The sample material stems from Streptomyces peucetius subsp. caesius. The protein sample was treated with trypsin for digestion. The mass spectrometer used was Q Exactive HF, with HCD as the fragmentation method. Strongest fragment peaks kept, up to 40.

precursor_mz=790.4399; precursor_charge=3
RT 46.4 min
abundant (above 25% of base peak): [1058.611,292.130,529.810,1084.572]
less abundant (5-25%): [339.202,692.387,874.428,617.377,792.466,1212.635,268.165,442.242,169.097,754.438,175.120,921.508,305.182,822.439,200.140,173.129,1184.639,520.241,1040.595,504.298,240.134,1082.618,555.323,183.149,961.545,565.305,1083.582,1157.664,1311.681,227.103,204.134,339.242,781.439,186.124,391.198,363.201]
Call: SGFVEKPEPLQVPGLVHLHTGK, confident
Molecular formula: C109H173N29O30; Mass error: +3.2 ppm; Neutral mass: 2368.298 Da; Stretches of unproven order: S1-F3, K6-E8, P9-L10, G14-V16, G21-K22
Ions assigned: 1058.611 y10+, 292.130 b3+, 529.810 y10++, 1084.572 b10+, 339.202 int PLQ, 692.387 y6+, 874.428 b8+, 617.377 int PGLVHL, 1212.635 b11+, 268.165 int PGL, 442.242 y4+, 305.182 y3+, 1184.639 a11+, 520.241 b5+, 1040.595 y10-H2O+, 555.323 y5+, 961.545 y9+, 1083.582 b20++, 1157.664 y11+, 1311.681 b12+, 227.103 int PE, 204.134 y2+, 186.124 y2-H2O+, 391.198 b4+, 363.201 a4+